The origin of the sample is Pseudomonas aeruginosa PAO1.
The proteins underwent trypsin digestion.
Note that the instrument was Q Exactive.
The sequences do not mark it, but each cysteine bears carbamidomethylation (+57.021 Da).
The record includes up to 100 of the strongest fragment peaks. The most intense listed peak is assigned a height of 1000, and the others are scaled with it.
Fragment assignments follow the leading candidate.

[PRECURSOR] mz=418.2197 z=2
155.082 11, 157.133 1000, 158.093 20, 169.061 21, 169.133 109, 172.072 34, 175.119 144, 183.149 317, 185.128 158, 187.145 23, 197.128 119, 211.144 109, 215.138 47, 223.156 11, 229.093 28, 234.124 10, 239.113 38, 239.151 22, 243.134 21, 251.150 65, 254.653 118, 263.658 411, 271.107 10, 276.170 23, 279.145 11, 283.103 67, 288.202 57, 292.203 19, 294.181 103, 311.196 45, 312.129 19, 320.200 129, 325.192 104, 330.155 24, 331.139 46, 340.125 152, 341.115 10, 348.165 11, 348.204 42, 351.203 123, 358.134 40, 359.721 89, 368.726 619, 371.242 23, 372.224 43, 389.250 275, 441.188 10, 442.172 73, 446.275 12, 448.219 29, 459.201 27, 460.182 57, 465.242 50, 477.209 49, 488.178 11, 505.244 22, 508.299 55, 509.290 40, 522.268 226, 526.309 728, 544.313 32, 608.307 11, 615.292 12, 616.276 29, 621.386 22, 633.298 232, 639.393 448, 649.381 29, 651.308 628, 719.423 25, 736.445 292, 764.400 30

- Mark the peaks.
  294.181 (y2 +FK); 351.203 (y3 +G); 465.242 (y4 +N); 522.268 (y5 +G); 651.308 (y6 +E); 764.400 (y7 +I); 185.128 (b2 +AI); 276.170 (y2-H2O); 448.219 (y4-NH3); 505.244 (y5-NH3); 633.298 (y6-H2O); 157.133 (a2); 229.093 (internal GNG); 358.134 (internal EGNG)

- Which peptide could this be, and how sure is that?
  AIEGNGFK - 99%
Likely also present: VPLHTLR, charge 2, m/z 418.26; its peaks: 175.119 (y1); 197.128 (b2); 288.202 (y2); 389.250 (y3); 526.309 (y4); 639.393 (y5); 736.445 (y6)